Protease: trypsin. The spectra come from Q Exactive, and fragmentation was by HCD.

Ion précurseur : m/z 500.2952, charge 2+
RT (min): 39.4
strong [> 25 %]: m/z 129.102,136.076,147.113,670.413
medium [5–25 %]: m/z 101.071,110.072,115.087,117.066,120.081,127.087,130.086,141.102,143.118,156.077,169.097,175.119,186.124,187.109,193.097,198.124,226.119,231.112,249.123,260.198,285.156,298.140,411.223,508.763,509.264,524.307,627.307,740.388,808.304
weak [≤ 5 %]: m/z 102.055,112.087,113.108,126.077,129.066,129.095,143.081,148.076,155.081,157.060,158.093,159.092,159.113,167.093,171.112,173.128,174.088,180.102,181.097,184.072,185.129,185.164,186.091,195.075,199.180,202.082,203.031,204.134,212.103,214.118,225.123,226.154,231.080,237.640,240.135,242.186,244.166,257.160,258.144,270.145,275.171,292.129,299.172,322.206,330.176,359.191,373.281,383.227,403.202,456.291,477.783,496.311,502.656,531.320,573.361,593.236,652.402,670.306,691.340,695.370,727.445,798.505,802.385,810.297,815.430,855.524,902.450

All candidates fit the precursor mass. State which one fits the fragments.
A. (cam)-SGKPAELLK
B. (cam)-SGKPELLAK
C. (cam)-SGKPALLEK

(cam)-SGKPAELLK, listed as A. How many b and y ions does each candidate match? 12 for A, 8 for B and 8 for C.

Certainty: high
Fragment matches: 102.055 [Imm-E], 117.066 [a1], 129.102 [y1-H2O], 130.086 [y1-NH3], 147.113 [y1], 174.088 [a2], 184.072 [b2-H2O], 202.082 [b2], 214.118 [b4++], 242.186 [y2-H2O], 260.198 [y2], 298.140 [int PAE], 330.176 [b3], 373.281 [y3], 411.223 [int PAEL], 524.307 [int PAELL], 573.361 [y5], 627.307 [b6], 652.402 [y6-H2O], 670.413 [y6], 740.388 [b7], 798.505 [y7], 855.524 [y8]